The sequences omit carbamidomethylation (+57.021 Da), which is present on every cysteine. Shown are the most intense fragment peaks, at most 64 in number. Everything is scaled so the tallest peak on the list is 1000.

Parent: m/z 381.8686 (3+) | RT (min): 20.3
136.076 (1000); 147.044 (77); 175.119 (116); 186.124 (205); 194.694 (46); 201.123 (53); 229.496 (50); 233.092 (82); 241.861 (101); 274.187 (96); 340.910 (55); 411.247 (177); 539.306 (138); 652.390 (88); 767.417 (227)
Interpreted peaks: 175.119 is y1 +R, 274.187 is y2 +V, 411.247 is y3 +H, 539.306 is y4 +Q, 652.390 is y5 +I, 767.417 is y6 +D, 136.076 is imm Y
Putative peptide: YNVDIQHVR - 0.99
Mods: none
Chemical formula: C50H78N16O15
Theoretical neutral mass: 1142.5833 Da
Precursor error: +0.6 ppm
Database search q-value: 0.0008

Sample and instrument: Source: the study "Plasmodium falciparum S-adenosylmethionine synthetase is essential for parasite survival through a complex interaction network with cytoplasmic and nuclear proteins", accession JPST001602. The study characterises S-adenosylmethionine synthetase (PfSAMS) of Plasmodium falciparum with a conditional knockdown and proximity-dependent biotin identification (BioID). Parasite lines expressing PfSAMS fused to GFP-BirA were biotin-labelled, and biotinylated proteins from schizonts or gametocytes were enriched on streptavidin and compared with controls to define the PfSAMS interaction network. The sample: organism: Plasmodium falciparum; strain: NF54; extract: streptavidin pull-down of biotinylated proteins; method: nanoLC-MS/MS Orbitrap Exploris 480 DDA positive mode. Protease used: trypsin. The method of fragmentation was HCD.